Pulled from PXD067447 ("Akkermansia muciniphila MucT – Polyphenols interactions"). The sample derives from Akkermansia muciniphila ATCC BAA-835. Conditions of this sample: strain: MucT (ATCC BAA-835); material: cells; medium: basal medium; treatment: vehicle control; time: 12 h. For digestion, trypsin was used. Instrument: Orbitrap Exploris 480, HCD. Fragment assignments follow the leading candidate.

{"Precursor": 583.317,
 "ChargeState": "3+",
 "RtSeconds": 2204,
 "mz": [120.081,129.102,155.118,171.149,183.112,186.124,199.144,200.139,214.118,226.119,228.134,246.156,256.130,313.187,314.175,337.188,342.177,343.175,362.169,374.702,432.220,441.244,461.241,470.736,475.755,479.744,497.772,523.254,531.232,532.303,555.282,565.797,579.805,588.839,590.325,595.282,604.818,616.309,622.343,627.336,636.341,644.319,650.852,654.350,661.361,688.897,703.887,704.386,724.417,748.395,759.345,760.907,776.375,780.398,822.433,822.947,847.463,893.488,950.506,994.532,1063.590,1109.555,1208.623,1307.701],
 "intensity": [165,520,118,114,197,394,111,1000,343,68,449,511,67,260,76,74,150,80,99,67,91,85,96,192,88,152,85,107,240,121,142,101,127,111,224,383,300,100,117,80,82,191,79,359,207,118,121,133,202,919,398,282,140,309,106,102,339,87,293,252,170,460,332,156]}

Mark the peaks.
590.325 (y5), 661.361 (y6), 748.395 (y7), 374.702 (y7++), 847.463 (y8), 994.532 (y9), 497.772 (y9++), 1109.555 (y10), 555.282 (y10++), 1208.623 (y11), 604.818 (y11++), 1307.701 (y12), 654.350 (y12++), 703.887 (y13++), 760.907 (y14++), 228.134 (b2), 342.177 (b3), 441.244 (b4), 129.102 (y1-H2O), 200.139 (a2), 171.149 (internal-VV-CO), 186.124 (internal-NV-CO), 199.144 (internal-VV), 214.118 (internal-NV), 313.187 (internal-NVV), 362.169 (internal-VDF), 461.241 (internal-VVDF), 120.081 (imm(F)), 704.386 (y13++ M+1)

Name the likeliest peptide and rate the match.
NLNVVVDFVSASAREK (confidence 0.99)